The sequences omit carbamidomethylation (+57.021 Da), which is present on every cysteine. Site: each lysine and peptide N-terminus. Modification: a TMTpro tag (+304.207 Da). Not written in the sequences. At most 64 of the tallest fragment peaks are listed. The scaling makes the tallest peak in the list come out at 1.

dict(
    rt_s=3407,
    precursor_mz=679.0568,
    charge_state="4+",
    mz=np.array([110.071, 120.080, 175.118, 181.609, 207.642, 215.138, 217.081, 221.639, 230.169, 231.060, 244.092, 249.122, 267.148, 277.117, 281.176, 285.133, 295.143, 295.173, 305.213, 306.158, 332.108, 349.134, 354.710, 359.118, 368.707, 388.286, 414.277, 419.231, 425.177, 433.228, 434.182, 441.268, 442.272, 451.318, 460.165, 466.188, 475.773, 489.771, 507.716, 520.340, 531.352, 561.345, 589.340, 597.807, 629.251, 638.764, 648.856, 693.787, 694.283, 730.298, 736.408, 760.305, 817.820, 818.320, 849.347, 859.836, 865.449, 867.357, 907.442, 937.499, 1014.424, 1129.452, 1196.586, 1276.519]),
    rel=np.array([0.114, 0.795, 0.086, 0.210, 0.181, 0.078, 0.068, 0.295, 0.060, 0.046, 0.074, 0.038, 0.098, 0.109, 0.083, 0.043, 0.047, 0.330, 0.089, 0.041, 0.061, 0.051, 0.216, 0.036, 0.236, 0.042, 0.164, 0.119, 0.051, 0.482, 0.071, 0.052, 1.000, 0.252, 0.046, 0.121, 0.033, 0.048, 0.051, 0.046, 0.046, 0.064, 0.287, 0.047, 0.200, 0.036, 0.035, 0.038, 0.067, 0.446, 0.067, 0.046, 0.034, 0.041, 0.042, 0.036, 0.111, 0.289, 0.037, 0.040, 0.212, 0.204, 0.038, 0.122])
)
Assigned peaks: b1 (442.272), immonium F (120.080), b4++ (433.228), y5 (730.298), b2++ (295.173), b1++ (221.639), y6 (867.357), b2 (589.340), b3++ (368.707), y7 (1014.424), y8 (1129.452), y4 (629.251), a1 (414.277), y9 (1276.519), y3 (466.188), immonium H (110.071), b4 (865.449), internal FE (277.117), internal FF-CO (267.148), cleaved tag (305.213), y1 (175.118), internal IT (215.138), internal DQ (244.092), y6++ (434.182), internal TD (217.081), y10-NH3++ (694.283), b3 (736.408), a2 (561.345), internal TDD (332.108), y7++ (507.716), y6-H2O++ (425.177), b5++ (489.771), internal FF (295.143), b7++ (597.807), y11++ (760.305), internal DD (231.060), internal TDDQ (460.165), internal FH (285.133), y6-H2O (849.347), y12++ isotope (818.320), y2 (306.158), internal FE-CO (249.122), y10-H2O++ (693.787), internal DDQ (359.118), y13-NH3++ (859.836), y9++ (638.764), y12++ (817.820)
Peptide call: HFFEITDDQFDFHTYCMR
Match probability: 99%
Also possible: nothing close
Mods: only the fixed ones
Elemental formula: C117[13C]7H170N28[15N]2O35S2
Precursor mass error: -3.0 ppm
Matched intensity: 82%
Backbone bonds with an ion: 16 of 17
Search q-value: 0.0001
Protein's organism: Homo sapiens
Observed mass: 2712.198 Da
Residues whose order the peaks leave open: D8-Q9

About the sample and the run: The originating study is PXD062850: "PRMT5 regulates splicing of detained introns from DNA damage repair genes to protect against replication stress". This sample is of Homo sapiens origin. Recorded for this sample: material: Merkel cell carcinoma cells. The peptides result from digestion with trypsin. Fragmentation was carried out by HCD, with Orbitrap Eclipse as the instrument.